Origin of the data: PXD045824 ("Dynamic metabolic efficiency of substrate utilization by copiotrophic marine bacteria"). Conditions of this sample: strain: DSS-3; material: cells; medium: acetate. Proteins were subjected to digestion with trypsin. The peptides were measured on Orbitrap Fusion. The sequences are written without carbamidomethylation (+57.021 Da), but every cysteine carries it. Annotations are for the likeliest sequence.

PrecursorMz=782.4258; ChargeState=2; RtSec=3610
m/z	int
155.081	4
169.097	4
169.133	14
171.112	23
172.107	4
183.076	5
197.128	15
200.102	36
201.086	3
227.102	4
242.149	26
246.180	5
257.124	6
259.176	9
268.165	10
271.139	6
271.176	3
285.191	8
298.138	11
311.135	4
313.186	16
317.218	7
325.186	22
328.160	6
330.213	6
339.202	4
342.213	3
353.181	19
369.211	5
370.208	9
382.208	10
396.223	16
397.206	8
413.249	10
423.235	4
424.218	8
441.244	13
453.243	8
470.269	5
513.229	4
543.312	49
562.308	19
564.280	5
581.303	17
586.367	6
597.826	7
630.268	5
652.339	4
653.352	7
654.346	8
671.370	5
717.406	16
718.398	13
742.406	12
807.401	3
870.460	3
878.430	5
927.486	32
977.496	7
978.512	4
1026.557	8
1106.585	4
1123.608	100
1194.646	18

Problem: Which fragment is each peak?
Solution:
246.180,y2 +VK
317.218,y3 +A
543.312,y5 +PE
671.370,y6 +Q
742.406,y7 +A
870.460,y8 +Q
927.486,y9 +G
1026.557,y10 +V
1123.608,y11 +P
562.308,y11++
1194.646,y12 +A
597.826,y12++
171.112,b2 +GL
242.149,b3 +A
370.208,b4 +Q
441.244,b5 +A
654.346,y6-NH3
1106.585,y11-NH3
353.181,b4-NH3
423.235,b5-H2O
424.218,b5-NH3
342.213,a4
413.249,a5
169.097,int(AP)
169.133,int(PV-CO)
172.107,int(AQ-CO)
183.076,int(EA-H2O)
197.128,int(PV)
200.102,int(AQ)
201.086,int(EA)
227.102,int(PE)
257.124,int(GQA)
268.165,int(APV)
271.139,int(AQA)
298.138,int(PEA)
313.186,int(LAQ)
325.186,int(APVG)
328.160,int(QAQ)
382.208,int(PVGQ)
396.223,int(QAPV)
397.206,int(PEAV)
453.243,int(PVGQA)
581.303,int(PVGQAQ)

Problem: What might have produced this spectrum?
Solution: GLAQAPVGQAQPEAVK, 0.99

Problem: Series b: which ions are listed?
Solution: b2, b3, b4 and b5.